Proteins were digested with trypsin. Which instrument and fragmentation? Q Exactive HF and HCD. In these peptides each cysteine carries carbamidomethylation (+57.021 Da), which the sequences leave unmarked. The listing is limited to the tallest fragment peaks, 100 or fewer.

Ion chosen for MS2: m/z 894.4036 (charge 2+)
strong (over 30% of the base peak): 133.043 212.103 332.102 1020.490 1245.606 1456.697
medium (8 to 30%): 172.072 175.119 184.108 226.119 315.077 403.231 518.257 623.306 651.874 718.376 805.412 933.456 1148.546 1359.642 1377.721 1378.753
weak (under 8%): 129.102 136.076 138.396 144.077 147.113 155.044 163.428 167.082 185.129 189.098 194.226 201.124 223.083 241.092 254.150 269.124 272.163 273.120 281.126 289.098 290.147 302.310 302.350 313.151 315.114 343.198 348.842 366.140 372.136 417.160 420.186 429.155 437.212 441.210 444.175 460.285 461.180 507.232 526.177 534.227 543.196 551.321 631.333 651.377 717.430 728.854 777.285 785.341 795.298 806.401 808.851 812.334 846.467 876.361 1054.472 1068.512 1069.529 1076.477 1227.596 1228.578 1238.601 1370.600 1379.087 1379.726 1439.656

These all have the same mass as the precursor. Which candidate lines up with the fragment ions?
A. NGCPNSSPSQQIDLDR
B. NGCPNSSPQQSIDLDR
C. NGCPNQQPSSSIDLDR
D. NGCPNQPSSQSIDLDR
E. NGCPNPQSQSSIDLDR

E - NGCPNPQSQSSIDLDR. Matched b and y ions per candidate: 14 for A, 15 for B, 16 for C, 17 for D and 19 for E.

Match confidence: confident
Marked peaks: imm C(cam) (133.043), a2 (144.077), b2-NH3 (155.044), b2 (172.072), y1 (175.119), internal-PN-CO (184.108), internal-SI (201.124), internal-PN (212.103), internal-PQ (226.119), y2-NH3 (273.120), y2 (290.147), internal-PQS (313.151), b3-NH3 (315.077), internal-GCP (315.114), b3 (332.102), internal-CPN (372.136), y3 (403.231), b4 (429.155), internal-PNPQ (437.212), internal-PQSQ (441.210), y4 (518.257), b5-NH3 (526.177), b5 (543.196), y11++ (623.306), y5 (631.333), y6 (718.376), y13++ (728.854), y7 (805.412), y8 (933.456), y9 (1020.490), y10 (1148.546), y11-H2O (1227.596), y11-NH3 (1228.578), y11 (1245.606), y12 (1359.642), y13-NH3 (1439.656), y13 (1456.697)